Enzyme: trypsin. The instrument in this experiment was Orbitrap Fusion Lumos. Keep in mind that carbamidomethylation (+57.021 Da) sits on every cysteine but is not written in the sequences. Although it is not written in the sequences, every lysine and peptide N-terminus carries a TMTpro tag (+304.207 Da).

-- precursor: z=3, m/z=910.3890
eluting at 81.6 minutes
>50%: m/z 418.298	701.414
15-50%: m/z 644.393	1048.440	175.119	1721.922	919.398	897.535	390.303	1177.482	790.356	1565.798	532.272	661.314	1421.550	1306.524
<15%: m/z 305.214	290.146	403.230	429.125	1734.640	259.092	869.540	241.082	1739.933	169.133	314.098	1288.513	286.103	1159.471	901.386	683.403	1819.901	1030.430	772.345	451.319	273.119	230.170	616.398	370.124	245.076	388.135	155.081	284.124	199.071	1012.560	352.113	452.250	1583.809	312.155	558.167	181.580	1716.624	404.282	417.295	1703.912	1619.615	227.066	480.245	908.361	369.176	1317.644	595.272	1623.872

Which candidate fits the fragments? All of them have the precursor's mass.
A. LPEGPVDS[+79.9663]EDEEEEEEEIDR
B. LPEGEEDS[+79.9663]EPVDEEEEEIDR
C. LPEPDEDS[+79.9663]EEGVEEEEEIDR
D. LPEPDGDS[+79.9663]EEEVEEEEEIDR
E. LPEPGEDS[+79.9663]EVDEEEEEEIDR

Option A, LPEGPVDS[+79.9663]EDEEEEEEEIDR. Per candidate, the matched b and y ions number 16 for A, 11 for B, 10 for C, 10 for D and 11 for E.

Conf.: firm, 99%
Interpreted peaks: {"int(GP)": 155.081, "y1": 175.119, "int(ED-H2O)": 227.066, "int(EE-H2O)": 241.082, "int(ED)": 245.076, "int(EE)": 259.092, "y2-NH3": 273.119, "int(PEG)": 284.124, "y2": 290.146, "tag ion": 305.214, "int(PVD)": 312.155, "int(GPVD)": 369.176, "int(EEE-H2O)": 370.124, "int(EEE)": 388.135, "a1": 390.303, "y3": 403.230, "b1": 418.298, "int(PEGPV)": 480.245, "y4": 532.272, "int(PEGPVD)": 595.272, "a3": 616.398, "b3": 644.393, "y5": 661.314, "b4-H2O": 683.403, "b4": 701.414, "y6-H2O": 772.345, "y6": 790.356, "a6": 869.540, "b6": 897.535, "y7-H2O": 901.386, "y7": 919.398, "b7": 1012.560, "y8-H2O": 1030.430, "y8": 1048.440, "y9-H2O": 1159.471, "y9": 1177.482, "y10-H2O": 1288.513, "y10": 1306.524, "y11": 1421.550, "y13-H3PO4": 1619.615, "y14-H3PO4": 1734.640}